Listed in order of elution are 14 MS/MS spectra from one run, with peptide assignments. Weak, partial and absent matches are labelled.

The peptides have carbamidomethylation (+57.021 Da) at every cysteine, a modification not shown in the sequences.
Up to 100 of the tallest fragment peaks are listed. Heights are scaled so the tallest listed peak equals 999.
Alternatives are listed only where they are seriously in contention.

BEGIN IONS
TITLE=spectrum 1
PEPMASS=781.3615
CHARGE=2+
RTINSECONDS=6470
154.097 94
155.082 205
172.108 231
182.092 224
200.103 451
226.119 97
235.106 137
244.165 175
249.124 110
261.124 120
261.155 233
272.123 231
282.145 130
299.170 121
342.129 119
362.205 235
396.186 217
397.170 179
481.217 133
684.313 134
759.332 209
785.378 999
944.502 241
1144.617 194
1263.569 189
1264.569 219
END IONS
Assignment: QAVDFTDPYYTNK
P(correct): 0.90
Interpreted peaks: a2 = 172.11, b2-H2O = 182.09, b2 = 200.10, internal-FT = 249.12, internal-PY = 261.12, y2 = 261.16, b3-NH3 = 282.15, b3 = 299.17, y3 = 362.21, b4-H2O = 396.19, b4-NH3 = 397.17, b7-H2O = 759.33, y6 = 785.38, y10 = 1263.57, y10 M+1 = 1264.57

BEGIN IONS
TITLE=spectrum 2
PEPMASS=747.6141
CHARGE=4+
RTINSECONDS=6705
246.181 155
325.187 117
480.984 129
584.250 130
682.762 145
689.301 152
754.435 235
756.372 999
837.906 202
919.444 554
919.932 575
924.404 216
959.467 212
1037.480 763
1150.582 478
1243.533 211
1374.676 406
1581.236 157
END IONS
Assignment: LTEHPSGSDLLYYPNENREDSPAGVVK
P(correct): 0.60
Interpreted peaks: y2 = 246.18, internal-PAGV = 325.19, y14(2+) = 756.37, y15(2+) = 837.91, y16(2+) = 919.44, b9 = 924.40, b10 = 1037.48, b11 = 1150.58

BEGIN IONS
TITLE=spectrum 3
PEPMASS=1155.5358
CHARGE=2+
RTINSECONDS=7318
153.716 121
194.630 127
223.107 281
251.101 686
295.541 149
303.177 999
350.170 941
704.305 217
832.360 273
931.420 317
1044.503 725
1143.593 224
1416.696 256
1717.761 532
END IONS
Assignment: SYVLMDGESGQVLVENNGDQR
P(correct): 0.90
Interpreted peaks: a2 = 223.11, b2 = 251.10, y2 = 303.18, b3 = 350.17, y7 = 832.36, y8 = 931.42, y9 = 1044.50

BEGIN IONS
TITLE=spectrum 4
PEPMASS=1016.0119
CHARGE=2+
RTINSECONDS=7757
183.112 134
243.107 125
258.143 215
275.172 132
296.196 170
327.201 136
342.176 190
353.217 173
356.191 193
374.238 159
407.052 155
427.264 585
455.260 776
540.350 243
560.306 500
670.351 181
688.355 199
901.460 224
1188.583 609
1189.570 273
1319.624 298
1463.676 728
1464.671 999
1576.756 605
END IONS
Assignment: GALGGVLGSMGTENVQGEVQK
P(correct): 0.99
Interpreted peaks: y2-NH3 = 258.14, y2 = 275.17, internal-LGGV = 327.20, internal-NVQ = 342.18, b5 = 356.19, y3 = 374.24, a6 = 427.26, b6 = 455.26, y5 = 560.31, y6-H2O = 670.35, y6 = 688.36, y8 = 901.46, y11 = 1188.58, y12 = 1319.62, y14 = 1463.68, y14 M+1 = 1464.67, y15 = 1576.76

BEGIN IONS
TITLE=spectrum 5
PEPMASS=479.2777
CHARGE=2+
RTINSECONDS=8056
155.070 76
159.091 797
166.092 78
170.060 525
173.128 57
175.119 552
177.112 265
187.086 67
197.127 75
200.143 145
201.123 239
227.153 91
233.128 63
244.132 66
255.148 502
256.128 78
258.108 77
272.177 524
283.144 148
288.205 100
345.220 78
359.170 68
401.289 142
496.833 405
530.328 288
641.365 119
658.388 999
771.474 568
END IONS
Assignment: WLQEILR
P(correct): 0.99
Interpreted peaks: imm(W) = 159.09, y1 = 175.12, internal-QE = 258.11, a2 = 272.18, y2 = 288.21, y3 = 401.29, y4 = 530.33, y5-NH3 = 641.37, y5 = 658.39, y6 = 771.47

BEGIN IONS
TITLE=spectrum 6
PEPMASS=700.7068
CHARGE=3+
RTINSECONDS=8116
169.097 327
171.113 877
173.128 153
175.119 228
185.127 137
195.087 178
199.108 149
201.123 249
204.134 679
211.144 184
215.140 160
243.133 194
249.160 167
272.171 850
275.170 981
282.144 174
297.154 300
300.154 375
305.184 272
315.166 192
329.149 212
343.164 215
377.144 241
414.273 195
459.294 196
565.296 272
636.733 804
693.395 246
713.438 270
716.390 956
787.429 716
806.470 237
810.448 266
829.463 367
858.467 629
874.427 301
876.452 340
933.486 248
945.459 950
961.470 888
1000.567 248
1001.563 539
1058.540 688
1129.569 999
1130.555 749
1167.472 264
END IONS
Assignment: ASEVRPASYPALAAGAEALAGK
P(correct): 0.90
Interpreted peaks: y2 = 204.13, y3 = 275.17, y5 = 459.29, b11(2+) = 565.30, y8 = 716.39, y9 = 787.43, y10 = 858.47, b9 = 961.47, b10 = 1058.54, b11 = 1129.57

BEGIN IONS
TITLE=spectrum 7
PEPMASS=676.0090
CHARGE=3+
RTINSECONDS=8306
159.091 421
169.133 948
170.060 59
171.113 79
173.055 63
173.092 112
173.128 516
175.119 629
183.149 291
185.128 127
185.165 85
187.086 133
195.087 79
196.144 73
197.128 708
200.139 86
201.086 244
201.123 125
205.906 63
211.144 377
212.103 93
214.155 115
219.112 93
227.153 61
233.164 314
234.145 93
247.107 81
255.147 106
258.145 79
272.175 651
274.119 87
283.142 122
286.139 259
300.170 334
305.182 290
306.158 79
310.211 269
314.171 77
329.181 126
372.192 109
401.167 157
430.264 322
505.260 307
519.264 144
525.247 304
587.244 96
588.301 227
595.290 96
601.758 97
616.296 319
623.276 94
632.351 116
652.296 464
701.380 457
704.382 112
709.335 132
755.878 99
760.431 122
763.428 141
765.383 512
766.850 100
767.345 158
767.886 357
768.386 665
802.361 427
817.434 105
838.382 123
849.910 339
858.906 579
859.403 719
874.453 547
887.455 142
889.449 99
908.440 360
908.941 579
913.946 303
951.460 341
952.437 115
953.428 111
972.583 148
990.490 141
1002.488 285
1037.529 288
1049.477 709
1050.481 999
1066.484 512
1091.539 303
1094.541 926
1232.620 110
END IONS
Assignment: LPVIADADHGYGNALNVMR
P(correct): 0.99
Interpreted peaks: y1 = 175.12, a2 = 183.15, b2 = 211.14, y2 = 306.16, b3 = 310.21, y4 = 519.26, y11(2+) = 616.30, y5 = 632.35, y13(2+) = 709.34, y14(2+) = 766.85, y14(2+) M+1 = 767.35, y15(2+) = 802.36, y7 = 817.43, y16-H2O(2+) = 849.91, y16(2+) = 858.91, y16(2+) M+1 = 859.40, y8 = 874.45, y17(2+) = 908.44, y17(2+) M+1 = 908.94, y9 = 1037.53, y10 = 1094.54

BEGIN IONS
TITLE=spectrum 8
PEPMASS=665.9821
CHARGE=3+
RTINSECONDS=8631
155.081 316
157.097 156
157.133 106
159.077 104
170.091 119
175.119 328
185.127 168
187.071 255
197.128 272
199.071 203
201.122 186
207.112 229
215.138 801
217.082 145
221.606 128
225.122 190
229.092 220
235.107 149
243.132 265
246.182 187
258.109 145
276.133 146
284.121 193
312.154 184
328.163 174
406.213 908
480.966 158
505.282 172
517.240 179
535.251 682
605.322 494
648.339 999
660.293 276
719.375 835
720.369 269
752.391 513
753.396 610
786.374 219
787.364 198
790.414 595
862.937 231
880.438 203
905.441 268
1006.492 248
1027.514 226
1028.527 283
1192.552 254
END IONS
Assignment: ELSFNNVADTDAALECVK
P(correct): 0.99
Interpreted peaks: internal-AL-CO = 157.13, internal-AD-CO = 159.08, internal-AL = 185.13, internal-AD = 187.07, internal-DT-H2O = 199.07, internal-LS = 201.12, internal-SF-CO = 207.11, a2 = 215.14, internal-DT = 217.08, b2-H2O = 225.12, internal-NN = 229.09, internal-SF = 235.11, b2 = 243.13, y2 = 246.18, internal-DAA = 258.11, b3-H2O = 312.15, internal-NNV = 328.16, y3 = 406.21, y4-H2O = 517.24, y4 = 535.25, y5 = 648.34, y6 = 719.38, b7-H2O = 786.37, b7-NH3 = 787.36, y7 = 790.41, y8 = 905.44, y9 = 1006.49, y11 = 1192.55

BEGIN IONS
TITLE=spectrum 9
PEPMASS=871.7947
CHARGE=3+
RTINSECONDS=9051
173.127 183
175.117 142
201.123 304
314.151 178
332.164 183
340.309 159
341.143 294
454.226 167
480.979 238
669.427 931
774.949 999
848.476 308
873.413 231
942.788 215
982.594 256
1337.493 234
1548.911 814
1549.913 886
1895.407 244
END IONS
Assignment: LSMAESEGLM[+15.9949]PQDLINAKPVAAAIK
P(correct): 0.90
Interpreted peaks: a2 = 173.13, b2 = 201.12, b3-H2O = 314.15, b3 = 332.16, internal-PQD = 341.14, internal-PQDL = 454.23, y7 = 669.43, y15(2+) = 774.95, y16(2+) = 848.48, y10 = 982.59, y15 = 1548.91, y15 M+1 = 1549.91

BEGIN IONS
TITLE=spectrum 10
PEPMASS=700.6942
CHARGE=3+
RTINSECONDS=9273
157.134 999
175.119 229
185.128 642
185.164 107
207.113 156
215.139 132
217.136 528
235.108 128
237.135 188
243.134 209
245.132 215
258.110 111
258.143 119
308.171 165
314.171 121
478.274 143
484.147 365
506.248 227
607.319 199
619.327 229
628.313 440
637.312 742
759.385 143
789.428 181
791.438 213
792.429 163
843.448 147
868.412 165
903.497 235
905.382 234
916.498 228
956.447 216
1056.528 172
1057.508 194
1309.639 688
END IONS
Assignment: ALEAGIHVPEMYGIIETEK
P(correct): 0.90
Interpreted peaks: a2 = 157.13, b2 = 185.13, internal-EAG = 258.11, y2-H2O = 258.14, internal-GIH = 308.17, b3 = 314.17, y4 = 506.25, y5 = 619.33, y7 = 789.43, b8 = 791.44, y11 = 1309.64

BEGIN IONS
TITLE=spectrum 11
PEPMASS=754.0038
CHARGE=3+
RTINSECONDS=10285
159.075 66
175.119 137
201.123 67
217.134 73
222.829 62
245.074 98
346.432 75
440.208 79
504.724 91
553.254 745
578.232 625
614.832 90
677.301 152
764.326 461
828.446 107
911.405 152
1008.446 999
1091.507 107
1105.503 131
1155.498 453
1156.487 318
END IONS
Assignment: DAFM[+15.9949]LHYNFPPFSVGECGR
P(correct): 0.90
Interpreted peaks: a2 = 159.08, y1 = 175.12, b8(2+) = 504.72, y10(2+) = 553.25, y5 = 578.23, y6 = 677.30, y7 = 764.33, y8 = 911.41, y9 = 1008.45, y10 = 1105.50, b9 = 1155.50

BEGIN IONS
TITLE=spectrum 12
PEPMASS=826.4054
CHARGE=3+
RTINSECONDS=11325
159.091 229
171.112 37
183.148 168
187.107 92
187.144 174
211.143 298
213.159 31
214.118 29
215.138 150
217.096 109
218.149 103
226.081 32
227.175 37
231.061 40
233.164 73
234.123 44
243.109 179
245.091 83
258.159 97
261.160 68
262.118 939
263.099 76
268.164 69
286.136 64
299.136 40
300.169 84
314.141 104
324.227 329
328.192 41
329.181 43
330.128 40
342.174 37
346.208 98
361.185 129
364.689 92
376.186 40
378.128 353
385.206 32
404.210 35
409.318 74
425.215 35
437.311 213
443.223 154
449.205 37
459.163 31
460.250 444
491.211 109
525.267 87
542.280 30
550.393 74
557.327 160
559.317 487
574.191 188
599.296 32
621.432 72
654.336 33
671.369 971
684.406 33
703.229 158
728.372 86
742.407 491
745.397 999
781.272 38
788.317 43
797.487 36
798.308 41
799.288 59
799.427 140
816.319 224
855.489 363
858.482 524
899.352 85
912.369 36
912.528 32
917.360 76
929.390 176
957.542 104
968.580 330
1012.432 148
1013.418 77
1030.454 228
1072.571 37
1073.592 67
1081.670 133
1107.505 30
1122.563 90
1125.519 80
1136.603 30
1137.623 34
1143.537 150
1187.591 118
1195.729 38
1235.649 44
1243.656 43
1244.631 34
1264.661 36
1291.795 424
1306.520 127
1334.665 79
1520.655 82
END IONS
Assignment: LTPSNCDELLFDDVIWVNQAK
P(correct): 0.99
Interpreted peaks: imm(W) = 159.09, a2 = 187.14, b2 = 215.14, y2 = 218.15, internal-PSN = 299.14, y3-NH3 = 329.18, internal-DDV = 330.13, internal-VNQ = 342.17, y3 = 346.21, y6-NH3(2+) = 364.69, internal-LFD = 376.19, internal-FDD = 378.13, y4-NH3 = 443.22, internal-PSNC = 459.16, y4 = 460.25, internal-LFDD = 491.21, y5 = 559.32, internal-PSNCD = 574.19, internal-PSNCDE = 703.23, y6-NH3 = 728.37, y6 = 745.40, b7 = 788.32, y7 = 858.48, b8-H2O = 899.35, b8 = 917.36, y8 = 957.54, b9-H2O = 1012.43, b9-NH3 = 1013.42, b9 = 1030.45, y9 = 1072.57, b10-H2O = 1125.52, b10 = 1143.54, y10 = 1187.59, y11 = 1334.67, b13 = 1520.66
Further peaks fit a co-eluting peptide: GIDVLEMHNLLTETIQNPEALK, 3+, precursor 826.77. Ions: b2 = 171.11, b4 = 385.21, y5 = 557.33, y6 = 671.37, y7 = 799.43, b10 = 1122.56, y11 = 1243.66

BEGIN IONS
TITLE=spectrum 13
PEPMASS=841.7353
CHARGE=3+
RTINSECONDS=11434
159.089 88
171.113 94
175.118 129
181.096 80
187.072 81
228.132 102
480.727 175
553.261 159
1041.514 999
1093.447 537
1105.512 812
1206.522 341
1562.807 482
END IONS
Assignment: LAGMEEEFGEILVPTEEVVEM[+15.9949]R
P(correct): 0.60
Interpreted peaks: y1 = 175.12, internal-GE = 187.07, y9(2+) = 553.26, y9-CH4SO = 1041.51, b10 = 1093.45, y9 = 1105.51, b11 = 1206.52

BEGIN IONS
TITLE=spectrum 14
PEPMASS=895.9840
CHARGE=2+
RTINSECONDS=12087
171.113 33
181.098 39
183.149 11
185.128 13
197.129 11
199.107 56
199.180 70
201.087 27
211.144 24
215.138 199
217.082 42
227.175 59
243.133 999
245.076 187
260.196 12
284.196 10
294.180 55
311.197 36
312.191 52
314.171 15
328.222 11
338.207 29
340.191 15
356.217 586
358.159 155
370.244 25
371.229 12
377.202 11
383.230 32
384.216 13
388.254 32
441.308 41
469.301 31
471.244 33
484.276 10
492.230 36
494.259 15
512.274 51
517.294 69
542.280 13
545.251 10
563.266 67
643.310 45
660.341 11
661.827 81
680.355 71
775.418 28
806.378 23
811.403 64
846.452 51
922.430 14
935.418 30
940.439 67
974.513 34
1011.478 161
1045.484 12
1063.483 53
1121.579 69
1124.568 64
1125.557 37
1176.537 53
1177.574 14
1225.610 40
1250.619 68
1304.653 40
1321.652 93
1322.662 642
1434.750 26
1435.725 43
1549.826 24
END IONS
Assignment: LELLPTIAEMYEQLK
P(correct): 0.99
Interpreted peaks: internal-PT-CO = 171.11, internal-PT-H2O = 181.10, internal-LP-CO = 183.15, internal-IA = 185.13, internal-PT = 199.11, internal-LL-CO = 199.18, internal-AE = 201.09, internal-LP = 211.14, a2 = 215.14, internal-LL = 227.18, b2 = 243.13, y2 = 260.20, internal-LPT-H2O = 294.18, internal-LPT = 312.19, internal-IAE = 314.17, a3 = 328.22, b3-H2O = 338.21, b3 = 356.22, y3-H2O = 370.24, y3-NH3 = 371.23, internal-PTIA = 383.23, y3 = 388.25, a4 = 441.31, b4 = 469.30, y4 = 517.29, internal-PTIAEM = 643.31, y11(2+) = 661.83, y5 = 680.36, y6 = 811.40, y7-H2O = 922.43, y7 = 940.44, y8 = 1011.48, y9 = 1124.57, y10 = 1225.61, y11-H2O = 1304.65, y11 = 1322.66
Further peaks fit a co-eluting peptide: DELLAEFQALVADTEK, 2+, precursor 896.45. Ions: b2 = 245.08, b3 = 358.16, y3 = 377.20, b4 = 471.24, y4 = 492.23, b5 = 542.28, y5 = 563.27, y7 = 775.42, y8 = 846.45, y9 = 974.51, y10 = 1121.58, y11 = 1250.62, y12 = 1321.65, y13 = 1434.75

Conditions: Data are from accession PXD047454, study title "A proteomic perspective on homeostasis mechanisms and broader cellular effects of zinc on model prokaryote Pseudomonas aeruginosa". Sample from Pseudomonas aeruginosa PAO1. Sample details: material: cells; medium: M9 minimal medium; time: 16 h (mid-log phase). The proteins were cleaved with trypsin. The instrument in this experiment was Q Exactive.